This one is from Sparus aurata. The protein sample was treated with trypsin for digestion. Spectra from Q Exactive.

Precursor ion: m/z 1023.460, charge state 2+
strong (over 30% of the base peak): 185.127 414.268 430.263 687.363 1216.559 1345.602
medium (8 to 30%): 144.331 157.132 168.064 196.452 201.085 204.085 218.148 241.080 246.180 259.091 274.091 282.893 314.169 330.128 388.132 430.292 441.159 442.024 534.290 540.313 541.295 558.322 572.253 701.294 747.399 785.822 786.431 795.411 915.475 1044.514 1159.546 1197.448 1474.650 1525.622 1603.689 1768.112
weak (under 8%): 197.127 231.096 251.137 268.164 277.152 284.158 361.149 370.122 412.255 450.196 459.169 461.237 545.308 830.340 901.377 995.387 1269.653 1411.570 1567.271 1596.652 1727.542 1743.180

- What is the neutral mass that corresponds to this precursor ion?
  Take the m/z, subtract 1.00728, multiply what remains by 2, and you get 2044.905 Da.

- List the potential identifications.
  1. LAEEEEEGDEEVEQPSVK (confidence 99%)

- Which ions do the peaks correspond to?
  430.26 y4 | 1216.56 y11 | 1345.60 y12 | 185.13 b2 | 687.36 y6 | 259.09 internal EE | 314.17 b3 | 1474.65 y13 | 388.13 internal EEE | 241.08 internal EE-H2O | 157.13 a2 | 1044.51 y9 | 201.09 internal AE | 786.43 y7 | 1603.69 y14 | 541.30 y5-NH3 | 572.25 b5 | 701.29 b6 | 246.18 y2 | 330.13 internal AEE | 1159.55 y10 | 915.48 y8 | 558.32 y5 | 540.31 y5-H2O | 370.12 internal EEE-H2O | 284.16 internal PSV | 459.17 internal AEEE | 231.10 internal EE-CO | 412.26 y4-H2O | 830.34 b7